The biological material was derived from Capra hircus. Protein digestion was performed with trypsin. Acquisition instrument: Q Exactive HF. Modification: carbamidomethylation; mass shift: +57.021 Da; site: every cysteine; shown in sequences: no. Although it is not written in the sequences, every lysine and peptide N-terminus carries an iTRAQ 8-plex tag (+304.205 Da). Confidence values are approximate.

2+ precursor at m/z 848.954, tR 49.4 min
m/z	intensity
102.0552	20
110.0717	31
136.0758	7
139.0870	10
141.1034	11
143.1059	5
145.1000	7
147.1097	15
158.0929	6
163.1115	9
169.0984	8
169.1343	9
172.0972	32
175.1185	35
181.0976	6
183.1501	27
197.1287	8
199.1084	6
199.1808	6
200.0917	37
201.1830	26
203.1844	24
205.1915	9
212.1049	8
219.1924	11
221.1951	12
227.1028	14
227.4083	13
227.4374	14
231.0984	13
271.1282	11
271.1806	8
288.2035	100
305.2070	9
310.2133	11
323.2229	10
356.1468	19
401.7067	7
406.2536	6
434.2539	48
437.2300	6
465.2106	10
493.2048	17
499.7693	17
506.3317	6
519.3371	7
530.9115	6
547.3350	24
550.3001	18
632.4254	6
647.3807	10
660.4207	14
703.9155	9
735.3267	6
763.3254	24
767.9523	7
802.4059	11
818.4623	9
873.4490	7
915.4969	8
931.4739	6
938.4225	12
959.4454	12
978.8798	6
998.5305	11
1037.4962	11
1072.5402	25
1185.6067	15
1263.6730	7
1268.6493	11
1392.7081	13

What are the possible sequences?
ELLVGSEDFDIR (99%)

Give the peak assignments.
imm. E at 102.0552, y1-NH3 at 158.0929, y1 at 175.1185, y2-NH3 at 271.1806, y2 at 288.2035, a1 at 406.2536, b1 at 434.2539, a2 at 519.3371, b2 at 547.3350, y4 at 550.3001, a3 at 632.4254, b3 at 660.4207, y8 at 938.4225, y9 at 1037.4962, y11 at 1263.6730

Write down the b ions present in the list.
b1, b2 and b3.